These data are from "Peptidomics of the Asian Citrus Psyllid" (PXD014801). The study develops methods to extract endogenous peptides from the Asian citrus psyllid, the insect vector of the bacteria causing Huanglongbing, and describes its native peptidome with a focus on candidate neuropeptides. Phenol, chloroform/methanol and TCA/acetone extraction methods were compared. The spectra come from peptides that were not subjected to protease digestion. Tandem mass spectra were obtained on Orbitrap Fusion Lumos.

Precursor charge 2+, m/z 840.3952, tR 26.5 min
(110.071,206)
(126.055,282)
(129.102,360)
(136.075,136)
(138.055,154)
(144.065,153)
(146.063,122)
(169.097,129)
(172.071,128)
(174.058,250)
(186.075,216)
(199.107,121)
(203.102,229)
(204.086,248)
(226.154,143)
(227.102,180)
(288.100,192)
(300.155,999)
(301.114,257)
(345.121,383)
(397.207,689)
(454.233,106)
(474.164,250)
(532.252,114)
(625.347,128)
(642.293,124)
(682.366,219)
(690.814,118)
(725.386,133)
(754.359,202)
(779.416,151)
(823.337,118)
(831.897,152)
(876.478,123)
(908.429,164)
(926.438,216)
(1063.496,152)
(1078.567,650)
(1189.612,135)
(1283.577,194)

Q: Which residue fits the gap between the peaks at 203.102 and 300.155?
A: A gap of 97.053 fits proline (P), residue mass 97.053.

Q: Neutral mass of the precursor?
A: 1678.776 Da, calculated as (m/z − 1.00728) × 2.

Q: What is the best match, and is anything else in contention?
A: [Acetyl]-MNGEQPKVHYGPPPS (prob. 99%)

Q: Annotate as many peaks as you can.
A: 300.16 (y3+), 397.21 (y4+), 1078.57 (y10+), 345.12 (b3+), 301.11 (int. NGE), 474.16 (b4+), 174.06 (b1+), 203.10 (y2+), 682.37 (int. PKVHYG), 926.44 (b8+), 110.07 (Imm-H), 1283.58 (b11+), 288.10 (b2+), 908.43 (b8-H2O+), 1063.50 (b9+), 226.15 (int. PK), 136.08 (Imm-Y), 625.35 (int. PKVHY), 172.07 (int. NG), 642.29 (b11++), 146.06 (a1+), 690.81 (b12++), 532.25 (b9++), 454.23 (y5+)